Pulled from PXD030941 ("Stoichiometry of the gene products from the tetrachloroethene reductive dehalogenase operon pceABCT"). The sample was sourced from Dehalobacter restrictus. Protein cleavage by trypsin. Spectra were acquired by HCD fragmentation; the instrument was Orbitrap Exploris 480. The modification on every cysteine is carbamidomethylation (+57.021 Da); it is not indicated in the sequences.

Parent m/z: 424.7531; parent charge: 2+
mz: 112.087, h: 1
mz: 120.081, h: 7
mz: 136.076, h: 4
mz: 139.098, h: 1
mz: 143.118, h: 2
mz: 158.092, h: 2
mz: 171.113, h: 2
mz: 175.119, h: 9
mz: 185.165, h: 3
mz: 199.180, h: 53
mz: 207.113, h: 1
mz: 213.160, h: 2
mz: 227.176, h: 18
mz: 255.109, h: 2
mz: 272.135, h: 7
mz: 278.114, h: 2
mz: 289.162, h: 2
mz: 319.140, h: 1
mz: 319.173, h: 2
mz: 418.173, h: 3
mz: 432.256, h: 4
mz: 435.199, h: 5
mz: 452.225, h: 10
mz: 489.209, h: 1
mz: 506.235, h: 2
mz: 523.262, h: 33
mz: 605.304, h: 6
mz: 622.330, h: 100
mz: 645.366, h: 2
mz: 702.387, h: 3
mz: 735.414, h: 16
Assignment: IIVAYNR (high, 99%)
Modified residues: none
Formula: C39H65N11O10
Theoretical neutral mass: 847.4916 Da
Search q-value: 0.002
From protein: Formate--tetrahydrofolate ligase (fhs, A0A857DEV4)
Residues: 224-230
Observed mass: 847.492 Da
Stretches of unproven order: none
Interpreted peaks: 112.087 is immonium R-NH3 | 136.076 is immonium Y | 143.118 is int. VA-CO | 158.092 is y1-NH3 | 171.113 is int. VA | 175.119 is y1 | 185.165 is int. IV-CO | 199.180 is a2 | 213.160 is int. IV | 227.176 is b2 | 272.135 is y2-NH3 | 278.114 is int. YN | 289.162 is y2 | 435.199 is y3-NH3 | 452.225 is y3 | 506.235 is y4-NH3 | 523.262 is y4 | 605.304 is y5-NH3 | 622.330 is y5 | 735.414 is y6
Probable co-eluting peptide: FGNVLGSR, charge 2, m/z 425.23; its peaks: 319.140 is b3 | 319.173 is y3 | 432.256 is y4 | 645.366 is y6 | 702.387 is y7